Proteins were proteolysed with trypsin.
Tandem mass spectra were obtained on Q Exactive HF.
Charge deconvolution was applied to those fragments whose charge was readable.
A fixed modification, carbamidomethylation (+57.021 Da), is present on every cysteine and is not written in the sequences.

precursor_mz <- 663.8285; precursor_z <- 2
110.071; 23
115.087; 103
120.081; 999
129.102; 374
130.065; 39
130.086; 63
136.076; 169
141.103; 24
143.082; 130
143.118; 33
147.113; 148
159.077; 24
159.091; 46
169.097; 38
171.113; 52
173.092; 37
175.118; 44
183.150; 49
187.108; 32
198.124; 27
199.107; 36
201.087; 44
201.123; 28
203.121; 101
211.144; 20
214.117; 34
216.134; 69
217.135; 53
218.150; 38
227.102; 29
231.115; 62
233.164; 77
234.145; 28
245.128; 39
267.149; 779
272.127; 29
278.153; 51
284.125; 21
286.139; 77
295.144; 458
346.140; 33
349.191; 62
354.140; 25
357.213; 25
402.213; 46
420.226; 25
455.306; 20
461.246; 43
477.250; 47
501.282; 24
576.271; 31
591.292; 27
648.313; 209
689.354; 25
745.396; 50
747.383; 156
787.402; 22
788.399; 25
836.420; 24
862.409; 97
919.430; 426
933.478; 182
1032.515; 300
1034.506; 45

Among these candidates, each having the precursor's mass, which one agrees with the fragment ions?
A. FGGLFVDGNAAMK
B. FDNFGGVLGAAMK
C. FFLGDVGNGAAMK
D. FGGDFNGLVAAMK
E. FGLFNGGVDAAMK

The answer is C. b and y ions matched: 5 for A, 5 for B, 12 for C, 4 for D and 5 for E.

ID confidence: near certain, 99%
Annotated peaks:
y1 +K	147.113
y2 +M	278.153
y3 +A	349.191
y4 +A	420.226
y5 +G	477.250
y6 +N	591.292
y7 +G	648.313
y8 +V	747.383
y9 +D	862.409
y10 +G	919.430
y11 +L	1032.515
b2 +FF	295.144
y1-H2O	129.102
y1-NH3	130.086
a2	267.149
internal AA-CO	115.087
internal AA	143.082
internal LG-CO	143.118
internal LG	171.113
internal GDV	272.127
internal LGD	286.139
imm. F	120.081